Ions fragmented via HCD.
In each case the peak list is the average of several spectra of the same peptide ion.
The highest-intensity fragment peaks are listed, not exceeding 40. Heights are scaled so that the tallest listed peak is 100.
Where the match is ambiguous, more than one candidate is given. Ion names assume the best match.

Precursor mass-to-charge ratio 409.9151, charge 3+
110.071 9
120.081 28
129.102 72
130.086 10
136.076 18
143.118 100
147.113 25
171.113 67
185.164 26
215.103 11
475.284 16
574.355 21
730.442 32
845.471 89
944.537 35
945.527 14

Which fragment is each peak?
y1 +K: 147.113
y4 +KAE: 475.284
y5 +V: 574.355
y7 +GV: 730.442
y8 +D: 845.471
y9 +V: 944.537
b2 +IG: 171.113
y1-H2O: 129.102
y1-NH3: 130.086
a2: 143.118
internal-VD: 215.103
y9 isotope: 945.527

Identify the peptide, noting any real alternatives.
IGLVDGVVKAEK, 0.99

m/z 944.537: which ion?
The peak at m/z 944.537 is y9: the last 9 residues (VDGVVKAEK), charge 1+.

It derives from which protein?
Fatty acid oxidation complex subunit alpha (fadB, P21177), residues 181 to 192.

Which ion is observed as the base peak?
m/z 143.118 is assigned as a2, that is, the first 2 residues (IG), charge 1+, minus CO.